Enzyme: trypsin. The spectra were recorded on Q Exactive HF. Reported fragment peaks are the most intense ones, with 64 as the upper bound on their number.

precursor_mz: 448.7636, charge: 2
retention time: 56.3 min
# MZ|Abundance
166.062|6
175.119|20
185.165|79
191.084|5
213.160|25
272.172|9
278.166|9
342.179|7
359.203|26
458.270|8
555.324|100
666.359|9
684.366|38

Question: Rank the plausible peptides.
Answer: VIEPVSPR
Probability: 0.99
Competing matches: nothing close

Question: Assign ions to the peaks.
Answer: 175.119: y1, 185.165: a2, 213.160: b2, 272.172: y2, 278.166: y5²⁺, 342.179: y3-NH3, 359.203: y3, 458.270: y4, 555.324: y5, 666.359: y6-H2O, 684.366: y6

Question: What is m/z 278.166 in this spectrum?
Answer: Peak m/z 278.166 -> y5²⁺: the last 5 residues (PVSPR), charge 2+.

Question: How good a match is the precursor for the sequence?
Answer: The theoretical m/z is 448.7636, which gives an error of -0.1 ppm.